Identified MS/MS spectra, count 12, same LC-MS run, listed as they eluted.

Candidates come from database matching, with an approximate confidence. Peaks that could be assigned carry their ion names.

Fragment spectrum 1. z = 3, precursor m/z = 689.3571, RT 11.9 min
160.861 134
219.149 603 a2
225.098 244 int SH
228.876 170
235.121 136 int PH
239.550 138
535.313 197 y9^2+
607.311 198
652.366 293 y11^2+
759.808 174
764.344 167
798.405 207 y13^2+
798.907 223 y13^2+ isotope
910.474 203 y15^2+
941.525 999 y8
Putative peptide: VFSHYEPHKGPIDQQRK (0.90)

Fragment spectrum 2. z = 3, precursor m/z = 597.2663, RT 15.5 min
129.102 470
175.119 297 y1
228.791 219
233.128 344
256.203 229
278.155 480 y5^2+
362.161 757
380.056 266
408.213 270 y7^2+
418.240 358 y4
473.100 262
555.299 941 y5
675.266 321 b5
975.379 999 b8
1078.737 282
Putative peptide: [Gln->pyro-Glu]-QRYEDEGNPYHATAR (0.90)

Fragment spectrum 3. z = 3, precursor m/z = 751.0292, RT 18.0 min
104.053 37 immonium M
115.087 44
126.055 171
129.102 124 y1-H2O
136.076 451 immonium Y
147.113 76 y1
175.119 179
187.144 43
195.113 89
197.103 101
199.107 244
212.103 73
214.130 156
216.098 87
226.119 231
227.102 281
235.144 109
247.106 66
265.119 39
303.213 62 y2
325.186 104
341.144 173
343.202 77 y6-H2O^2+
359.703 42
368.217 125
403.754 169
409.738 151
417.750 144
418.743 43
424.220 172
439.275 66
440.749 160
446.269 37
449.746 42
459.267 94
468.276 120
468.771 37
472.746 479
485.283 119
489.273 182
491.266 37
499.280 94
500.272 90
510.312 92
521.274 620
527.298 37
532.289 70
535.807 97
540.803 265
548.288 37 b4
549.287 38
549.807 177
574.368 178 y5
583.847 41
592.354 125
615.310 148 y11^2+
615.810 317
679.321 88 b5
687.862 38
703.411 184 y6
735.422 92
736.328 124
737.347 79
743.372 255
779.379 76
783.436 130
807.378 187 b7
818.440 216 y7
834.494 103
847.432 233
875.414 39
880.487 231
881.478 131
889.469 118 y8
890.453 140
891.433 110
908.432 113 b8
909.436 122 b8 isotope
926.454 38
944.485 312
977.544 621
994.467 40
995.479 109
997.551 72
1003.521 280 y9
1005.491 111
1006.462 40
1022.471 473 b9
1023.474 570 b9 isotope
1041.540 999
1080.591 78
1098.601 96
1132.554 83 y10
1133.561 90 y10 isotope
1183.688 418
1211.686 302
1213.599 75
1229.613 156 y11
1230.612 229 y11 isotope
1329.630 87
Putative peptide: YREVMGATNPENADEGTIRK (0.99)
Apparently also in the isolation window: GRPKAPQVYTIPPPKEQM[Oxidation]AK/3 at m/z 751.41, with b2 214.130, b4 439.275, b5 510.312, b7 735.422, b8 834.494, y7 847.432, y8 944.485, y9 1041.540, b10 1098.601, b11 1211.686

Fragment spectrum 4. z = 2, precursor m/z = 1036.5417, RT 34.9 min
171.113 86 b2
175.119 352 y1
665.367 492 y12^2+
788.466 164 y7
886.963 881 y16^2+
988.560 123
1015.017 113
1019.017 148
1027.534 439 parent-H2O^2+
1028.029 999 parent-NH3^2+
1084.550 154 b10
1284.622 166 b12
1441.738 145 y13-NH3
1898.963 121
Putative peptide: GLESQVEANRAEISALQTR (0.90)

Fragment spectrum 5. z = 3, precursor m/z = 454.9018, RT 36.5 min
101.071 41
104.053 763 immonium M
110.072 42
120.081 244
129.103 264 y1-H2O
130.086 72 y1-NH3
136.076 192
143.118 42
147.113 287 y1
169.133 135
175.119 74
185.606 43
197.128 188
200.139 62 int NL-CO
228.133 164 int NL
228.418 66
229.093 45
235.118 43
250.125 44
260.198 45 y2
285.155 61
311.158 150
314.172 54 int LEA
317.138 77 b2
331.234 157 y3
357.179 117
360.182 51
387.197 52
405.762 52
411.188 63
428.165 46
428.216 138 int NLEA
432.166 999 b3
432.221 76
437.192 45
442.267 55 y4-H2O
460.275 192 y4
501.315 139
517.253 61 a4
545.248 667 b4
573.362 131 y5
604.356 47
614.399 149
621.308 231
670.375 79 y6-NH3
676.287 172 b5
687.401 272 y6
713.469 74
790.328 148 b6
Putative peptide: RC[Carbamidomethyl]DLMNLEAIK (0.99)

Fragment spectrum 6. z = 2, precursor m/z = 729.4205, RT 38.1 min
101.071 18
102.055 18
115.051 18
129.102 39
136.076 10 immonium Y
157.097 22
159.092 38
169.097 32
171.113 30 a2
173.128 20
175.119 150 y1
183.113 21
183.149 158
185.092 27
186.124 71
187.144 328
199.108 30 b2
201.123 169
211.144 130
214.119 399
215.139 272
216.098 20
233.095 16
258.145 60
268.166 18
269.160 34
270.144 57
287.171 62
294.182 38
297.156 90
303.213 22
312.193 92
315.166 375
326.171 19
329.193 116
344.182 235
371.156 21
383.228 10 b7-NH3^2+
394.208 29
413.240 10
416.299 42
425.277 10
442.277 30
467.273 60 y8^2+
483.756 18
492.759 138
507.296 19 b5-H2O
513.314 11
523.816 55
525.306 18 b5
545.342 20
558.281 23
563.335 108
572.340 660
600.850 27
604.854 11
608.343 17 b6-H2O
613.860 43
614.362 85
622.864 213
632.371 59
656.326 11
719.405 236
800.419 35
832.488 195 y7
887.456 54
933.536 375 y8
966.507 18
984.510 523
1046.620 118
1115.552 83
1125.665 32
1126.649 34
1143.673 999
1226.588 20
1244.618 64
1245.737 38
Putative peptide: TPVARTRVAYPAR (0.90)

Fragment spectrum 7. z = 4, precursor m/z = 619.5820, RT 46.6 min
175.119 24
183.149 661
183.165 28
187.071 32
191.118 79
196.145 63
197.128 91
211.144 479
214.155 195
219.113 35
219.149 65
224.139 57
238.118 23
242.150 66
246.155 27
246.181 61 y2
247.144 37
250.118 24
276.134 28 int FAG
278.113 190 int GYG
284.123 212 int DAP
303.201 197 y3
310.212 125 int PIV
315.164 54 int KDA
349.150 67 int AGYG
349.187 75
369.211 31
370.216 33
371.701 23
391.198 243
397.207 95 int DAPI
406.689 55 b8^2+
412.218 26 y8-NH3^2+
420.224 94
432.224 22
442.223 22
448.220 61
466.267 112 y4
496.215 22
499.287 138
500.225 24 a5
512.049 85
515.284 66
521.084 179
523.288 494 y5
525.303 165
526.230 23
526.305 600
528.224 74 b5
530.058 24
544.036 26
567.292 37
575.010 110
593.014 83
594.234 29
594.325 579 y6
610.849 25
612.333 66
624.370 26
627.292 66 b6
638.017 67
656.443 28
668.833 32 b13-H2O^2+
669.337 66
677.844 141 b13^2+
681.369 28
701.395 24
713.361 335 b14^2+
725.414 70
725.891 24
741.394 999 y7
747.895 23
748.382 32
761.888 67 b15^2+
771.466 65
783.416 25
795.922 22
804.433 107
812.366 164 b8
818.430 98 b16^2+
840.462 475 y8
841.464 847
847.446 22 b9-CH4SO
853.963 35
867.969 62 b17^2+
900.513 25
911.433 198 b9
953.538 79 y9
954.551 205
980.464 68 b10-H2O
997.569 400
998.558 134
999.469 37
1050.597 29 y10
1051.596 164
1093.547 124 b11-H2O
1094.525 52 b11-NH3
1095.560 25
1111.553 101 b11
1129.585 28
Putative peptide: AAM[Oxidation]THVNAVSIKDAPIVFAGYGVK (0.99)

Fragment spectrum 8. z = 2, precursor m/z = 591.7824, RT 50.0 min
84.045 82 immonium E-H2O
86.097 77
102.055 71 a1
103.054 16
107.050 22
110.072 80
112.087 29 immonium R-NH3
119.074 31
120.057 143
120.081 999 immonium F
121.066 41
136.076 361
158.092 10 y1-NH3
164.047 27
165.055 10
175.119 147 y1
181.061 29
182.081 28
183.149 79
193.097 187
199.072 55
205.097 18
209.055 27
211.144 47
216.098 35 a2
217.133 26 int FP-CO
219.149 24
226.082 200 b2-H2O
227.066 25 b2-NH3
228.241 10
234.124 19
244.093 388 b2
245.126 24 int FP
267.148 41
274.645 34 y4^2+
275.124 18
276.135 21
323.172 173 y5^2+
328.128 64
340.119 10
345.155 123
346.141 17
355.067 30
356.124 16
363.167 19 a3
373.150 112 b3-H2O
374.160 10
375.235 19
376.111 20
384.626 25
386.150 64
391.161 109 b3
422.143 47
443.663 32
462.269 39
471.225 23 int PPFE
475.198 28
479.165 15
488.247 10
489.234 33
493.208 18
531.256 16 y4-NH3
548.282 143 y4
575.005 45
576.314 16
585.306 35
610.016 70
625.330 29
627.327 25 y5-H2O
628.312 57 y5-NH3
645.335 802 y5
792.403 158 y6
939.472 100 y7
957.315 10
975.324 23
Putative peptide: ENFFPPFER (0.99)

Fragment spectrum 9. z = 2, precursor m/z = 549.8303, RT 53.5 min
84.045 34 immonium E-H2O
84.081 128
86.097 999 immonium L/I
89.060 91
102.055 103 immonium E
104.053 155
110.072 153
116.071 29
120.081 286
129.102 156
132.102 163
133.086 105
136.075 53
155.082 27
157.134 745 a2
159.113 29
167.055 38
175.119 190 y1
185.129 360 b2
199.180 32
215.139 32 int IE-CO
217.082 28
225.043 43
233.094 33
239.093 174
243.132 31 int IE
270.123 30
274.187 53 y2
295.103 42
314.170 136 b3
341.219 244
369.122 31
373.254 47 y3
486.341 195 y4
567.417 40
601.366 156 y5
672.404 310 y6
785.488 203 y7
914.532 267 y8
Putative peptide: AIEIADLVVR (0.99)

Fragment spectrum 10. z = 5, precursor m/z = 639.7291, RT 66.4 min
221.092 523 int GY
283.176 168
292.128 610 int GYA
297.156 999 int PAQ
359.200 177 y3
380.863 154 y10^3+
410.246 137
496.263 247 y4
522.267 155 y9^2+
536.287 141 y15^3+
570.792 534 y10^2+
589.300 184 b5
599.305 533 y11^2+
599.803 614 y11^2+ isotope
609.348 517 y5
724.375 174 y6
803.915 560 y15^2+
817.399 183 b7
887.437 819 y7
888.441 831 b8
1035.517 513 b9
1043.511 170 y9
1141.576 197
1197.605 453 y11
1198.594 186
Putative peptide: SKMELLDAFVGYAYPAQIGPGVYDIHSPR (0.90)

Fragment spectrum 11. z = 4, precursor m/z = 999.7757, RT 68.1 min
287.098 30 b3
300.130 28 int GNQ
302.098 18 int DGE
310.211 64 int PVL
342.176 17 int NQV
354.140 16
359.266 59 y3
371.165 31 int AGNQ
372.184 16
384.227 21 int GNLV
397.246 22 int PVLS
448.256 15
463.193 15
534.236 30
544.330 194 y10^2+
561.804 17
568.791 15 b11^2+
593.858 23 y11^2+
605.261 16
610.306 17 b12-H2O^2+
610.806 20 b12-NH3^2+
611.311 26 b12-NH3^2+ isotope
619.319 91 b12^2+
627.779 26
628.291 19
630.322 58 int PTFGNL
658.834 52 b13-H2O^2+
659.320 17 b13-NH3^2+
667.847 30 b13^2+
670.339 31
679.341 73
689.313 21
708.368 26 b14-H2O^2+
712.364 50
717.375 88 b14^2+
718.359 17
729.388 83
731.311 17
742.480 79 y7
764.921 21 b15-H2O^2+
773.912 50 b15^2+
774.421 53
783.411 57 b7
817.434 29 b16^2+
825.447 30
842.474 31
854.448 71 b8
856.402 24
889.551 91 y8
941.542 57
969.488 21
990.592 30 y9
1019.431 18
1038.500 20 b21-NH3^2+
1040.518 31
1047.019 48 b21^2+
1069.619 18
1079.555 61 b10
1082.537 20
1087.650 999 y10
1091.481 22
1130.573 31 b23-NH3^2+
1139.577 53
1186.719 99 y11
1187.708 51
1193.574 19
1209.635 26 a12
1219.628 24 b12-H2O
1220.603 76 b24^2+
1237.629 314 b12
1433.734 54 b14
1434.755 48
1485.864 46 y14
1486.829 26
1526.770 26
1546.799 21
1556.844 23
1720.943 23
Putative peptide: NDGLNIRAPQGTPVLSSADGEIAYAGNQVPTFGNLVLVK (0.99)

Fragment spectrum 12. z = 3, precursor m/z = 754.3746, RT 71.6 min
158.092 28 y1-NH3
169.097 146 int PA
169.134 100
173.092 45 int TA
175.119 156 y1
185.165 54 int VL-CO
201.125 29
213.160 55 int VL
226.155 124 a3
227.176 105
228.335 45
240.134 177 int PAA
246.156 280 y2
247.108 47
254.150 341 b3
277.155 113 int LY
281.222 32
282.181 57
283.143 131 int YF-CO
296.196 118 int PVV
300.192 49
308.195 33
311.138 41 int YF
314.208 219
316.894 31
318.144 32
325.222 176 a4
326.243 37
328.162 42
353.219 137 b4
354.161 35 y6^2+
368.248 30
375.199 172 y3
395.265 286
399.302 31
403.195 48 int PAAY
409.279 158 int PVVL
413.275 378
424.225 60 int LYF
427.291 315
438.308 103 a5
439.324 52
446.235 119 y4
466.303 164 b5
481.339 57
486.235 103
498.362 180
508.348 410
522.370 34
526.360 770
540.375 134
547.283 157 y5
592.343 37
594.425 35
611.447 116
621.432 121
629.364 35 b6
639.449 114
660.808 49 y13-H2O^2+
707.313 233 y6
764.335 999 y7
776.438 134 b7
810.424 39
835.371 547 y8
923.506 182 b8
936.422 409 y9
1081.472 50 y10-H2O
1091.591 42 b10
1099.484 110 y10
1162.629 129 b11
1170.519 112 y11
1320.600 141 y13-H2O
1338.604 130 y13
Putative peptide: GPVVLYFFPAAYTAGC[Carbamidomethyl]TAEAR (0.99)

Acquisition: Species sampled: Caulobacter vibrioides. Conditions of this sample: strain: NA1000 derivative; material: cells; extract: anti-FLAG co-immunoprecipitation after formaldehyde crosslinking. The proteins underwent trypsin digestion. The measurements used Q Exactive Plus as the mass spectrometer and HCD for fragmentation.